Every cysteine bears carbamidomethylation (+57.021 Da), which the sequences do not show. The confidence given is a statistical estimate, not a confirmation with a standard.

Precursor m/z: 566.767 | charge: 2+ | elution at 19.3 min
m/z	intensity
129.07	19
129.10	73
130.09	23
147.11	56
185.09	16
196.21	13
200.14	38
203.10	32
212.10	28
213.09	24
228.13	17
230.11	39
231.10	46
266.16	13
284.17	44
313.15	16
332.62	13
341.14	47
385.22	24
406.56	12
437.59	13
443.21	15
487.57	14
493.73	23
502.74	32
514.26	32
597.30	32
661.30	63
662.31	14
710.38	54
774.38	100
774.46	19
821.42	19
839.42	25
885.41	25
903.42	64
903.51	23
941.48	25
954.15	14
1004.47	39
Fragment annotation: 147.11 (y1), 284.17 (y2), 385.22 (y3), 514.26 (y4), 661.30 (y5), 774.38 (y6), 903.42 (y7), 1004.47 (y8), 502.74 (y8²⁺), 129.07 (b2), 230.11 (b3), 129.10 (y1-H2O), 130.09 (y1-NH3), 266.16 (y2-H2O), 597.30 (y5-CH4SO), 710.38 (y6-CH4SO), 839.42 (y7-CH4SO), 885.41 (y7-H2O), 443.21 (y7-H2O²⁺), 493.73 (y8-H2O²⁺), 212.10 (b3-H2O), 341.14 (b4-H2O), 203.10 (int TE-CO), 213.09 (int TE-H2O), 231.10 (int TE)
Hits:
  GATELM(ox)ETHK | 0.99
Backbone bonds with an ion: 8 of 9
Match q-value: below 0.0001
From protein: Thioredoxin family protein (Fjoh_0571, A5FMG8)
Position in protein: 154-163
Order taken from the database: G1-A2

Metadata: Taxonomy: Flavobacterium johnsoniae UW101. Digestion: trypsin. The instrument used was Orbitrap Fusion Lumos.